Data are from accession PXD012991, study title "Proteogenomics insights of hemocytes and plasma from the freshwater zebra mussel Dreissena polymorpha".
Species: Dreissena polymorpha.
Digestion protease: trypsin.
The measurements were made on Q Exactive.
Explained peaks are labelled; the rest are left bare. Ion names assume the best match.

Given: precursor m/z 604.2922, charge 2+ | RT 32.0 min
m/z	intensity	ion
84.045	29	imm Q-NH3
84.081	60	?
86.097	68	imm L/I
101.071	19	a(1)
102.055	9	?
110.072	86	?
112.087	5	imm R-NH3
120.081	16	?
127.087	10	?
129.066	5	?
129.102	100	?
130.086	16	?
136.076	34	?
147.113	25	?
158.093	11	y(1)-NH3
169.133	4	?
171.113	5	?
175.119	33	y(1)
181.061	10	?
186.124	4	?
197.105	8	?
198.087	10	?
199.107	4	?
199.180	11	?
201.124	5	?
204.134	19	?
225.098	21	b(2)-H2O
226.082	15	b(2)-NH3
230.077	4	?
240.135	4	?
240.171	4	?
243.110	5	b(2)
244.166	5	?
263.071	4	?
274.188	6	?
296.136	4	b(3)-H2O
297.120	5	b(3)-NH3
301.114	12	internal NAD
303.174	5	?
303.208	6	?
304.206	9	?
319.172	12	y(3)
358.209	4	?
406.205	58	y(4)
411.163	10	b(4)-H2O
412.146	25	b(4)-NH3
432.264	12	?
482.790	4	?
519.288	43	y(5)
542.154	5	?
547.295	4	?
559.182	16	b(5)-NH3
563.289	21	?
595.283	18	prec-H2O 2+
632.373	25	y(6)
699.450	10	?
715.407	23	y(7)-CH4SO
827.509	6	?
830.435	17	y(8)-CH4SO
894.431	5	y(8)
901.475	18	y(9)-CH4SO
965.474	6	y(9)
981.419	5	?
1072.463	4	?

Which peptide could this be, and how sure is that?
QNADM(ox)IISGSR (99%)

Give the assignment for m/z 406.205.
m/z 406.205 represents y(4), namely the last 4 residues (SGSR), charge 1+.

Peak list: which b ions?
b2.

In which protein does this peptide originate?
UspA domain-containing protein (DPMN_108951, A0A9D4K9E3), residues 114 to 124; the same sequence is also encoded elsewhere (other genes: 1).

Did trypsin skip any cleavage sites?
There are none.